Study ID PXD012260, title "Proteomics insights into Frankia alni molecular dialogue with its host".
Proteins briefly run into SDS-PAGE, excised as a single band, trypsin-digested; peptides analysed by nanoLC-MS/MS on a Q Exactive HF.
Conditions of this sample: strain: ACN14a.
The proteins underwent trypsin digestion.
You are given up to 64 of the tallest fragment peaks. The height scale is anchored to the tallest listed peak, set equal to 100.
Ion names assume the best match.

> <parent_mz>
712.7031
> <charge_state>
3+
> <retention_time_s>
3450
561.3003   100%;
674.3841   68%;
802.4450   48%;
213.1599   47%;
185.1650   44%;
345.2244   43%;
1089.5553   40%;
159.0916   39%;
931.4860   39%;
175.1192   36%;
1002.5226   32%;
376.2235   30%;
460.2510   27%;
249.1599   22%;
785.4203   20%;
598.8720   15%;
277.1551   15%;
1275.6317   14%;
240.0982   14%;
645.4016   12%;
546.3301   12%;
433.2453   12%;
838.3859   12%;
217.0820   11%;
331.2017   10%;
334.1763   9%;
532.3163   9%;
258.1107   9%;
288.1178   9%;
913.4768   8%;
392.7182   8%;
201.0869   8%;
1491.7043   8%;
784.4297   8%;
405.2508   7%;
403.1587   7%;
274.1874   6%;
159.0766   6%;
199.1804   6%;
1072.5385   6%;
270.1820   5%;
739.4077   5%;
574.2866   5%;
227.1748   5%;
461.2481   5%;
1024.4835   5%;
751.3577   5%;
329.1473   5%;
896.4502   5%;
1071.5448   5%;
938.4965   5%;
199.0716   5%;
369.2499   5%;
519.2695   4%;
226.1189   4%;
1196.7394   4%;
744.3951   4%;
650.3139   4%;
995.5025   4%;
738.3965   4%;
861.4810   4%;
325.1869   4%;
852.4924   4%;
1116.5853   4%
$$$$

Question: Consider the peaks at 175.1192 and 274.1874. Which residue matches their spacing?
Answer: The gap is 99.0682, which matches valine (V), residue mass 99.0684.

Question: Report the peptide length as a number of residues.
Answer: Residue count: 19.

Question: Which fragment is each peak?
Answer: y1 +R = 175.1192, y2 +V = 274.1874, y3 +A = 345.2244, y4 +D = 460.2510, y5 +T = 561.3003, y6 +I = 674.3841, y7 +Q = 802.4450, y8 +E = 931.4860, y9 +A = 1002.5226, y10 +S = 1089.5553, y11 +W = 1275.6317, y13 +SE = 1491.7043, b2 +VL = 213.1599, b3 +Y = 376.2235, b5 +IG = 546.3301, b6 +V = 645.4016, b8 +SE = 861.4810, y7-H2O = 784.4297, y7-NH3 = 785.4203, y7-H2O^2+ = 392.7182, y8-H2O = 913.4768, y10-H2O = 1071.5448, y10-NH3 = 1072.5385, a2 = 185.1650, SA internal = 159.0766, SE-H2O internal = 199.0716, AE internal = 201.0869, SE internal = 217.0820, EQ-H2O internal = 240.0982, LY-CO internal = 249.1599, EQ internal = 258.1107, IGV internal = 270.1820, LY internal = 277.1551, SAE internal = 288.1178, AEQ internal = 329.1473, YIG internal = 334.1763, SEW internal = 403.1587, YIGV internal = 433.2453, imm W = 159.0916

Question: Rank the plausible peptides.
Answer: VLYIGVSEWSAEQITDAVR 99%

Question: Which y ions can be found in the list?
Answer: y1, y2, y3, y4, y5, y6, y7, y8, y9, y10, y11 and y13.